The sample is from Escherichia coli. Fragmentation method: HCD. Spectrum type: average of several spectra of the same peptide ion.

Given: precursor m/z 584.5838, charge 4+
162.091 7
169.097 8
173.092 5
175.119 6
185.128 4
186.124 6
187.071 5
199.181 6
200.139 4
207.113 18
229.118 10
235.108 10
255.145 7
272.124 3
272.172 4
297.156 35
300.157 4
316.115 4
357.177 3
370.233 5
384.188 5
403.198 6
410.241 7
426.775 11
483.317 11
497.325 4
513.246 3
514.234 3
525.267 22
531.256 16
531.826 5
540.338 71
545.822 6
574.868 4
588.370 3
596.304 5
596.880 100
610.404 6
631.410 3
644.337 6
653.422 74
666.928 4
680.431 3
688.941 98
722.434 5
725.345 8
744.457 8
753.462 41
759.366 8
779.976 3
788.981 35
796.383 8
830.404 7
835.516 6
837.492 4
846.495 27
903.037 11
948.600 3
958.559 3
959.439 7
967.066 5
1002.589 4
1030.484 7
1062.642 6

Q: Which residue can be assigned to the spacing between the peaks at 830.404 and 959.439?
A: Gap: 129.035 | Match: glutamate (E) | Residue mass: 129.043

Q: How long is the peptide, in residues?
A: 21 residues long.

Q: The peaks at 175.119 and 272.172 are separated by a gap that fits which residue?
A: A gap of 97.053 fits proline (P), residue mass 97.053.

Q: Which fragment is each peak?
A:
ion	m/z
y1 +R	175.119
y2 +P	272.172
y6++	370.233
y7++ +L	426.775
y8++ +L	483.317
y9++ +N	540.338
y10++ +I	596.880
y11++ +L	653.422
y12++ +A	688.941
y13++ +E	753.462
y14++ +A	788.981
y15++ +D	846.495
y16++ +L	903.037
y17++ +Q	967.066
y18++ +A	1002.589
b2 +FS	235.108
b4 +PA	403.198
b5 +Q	531.256
b6 +L	644.337
b7 +D	759.366
b8 +A	830.404
b9 +E	959.439
b10 +A	1030.484
y2-NH3	255.145
y6-NH3	722.434
y7-NH3	835.516
y8-NH3	948.600
y9-NH3	1062.642
y9-NH3++	531.826
y10-NH3++	588.370
y12-NH3++	680.431
y13-H2O++	744.457
y14-H2O++	779.976
y15-H2O++	837.492
y17-NH3++	958.559
b5-H2O	513.246
b5-NH3	514.234
a2	207.113
internal PA	169.097
internal AL	185.128
internal DA	187.071
internal LD	229.118
internal AEA	272.124
internal PAQ	297.156
internal LDA	300.157
internal DAE	316.115
internal QLD	357.177
internal SPAQ	384.188
internal PAQL	410.241
internal NLLR	497.325
internal PAQLD	525.267
internal PAQLDA	596.304

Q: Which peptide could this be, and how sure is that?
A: FSPAQLDAEALINLLRPLTPR (99%)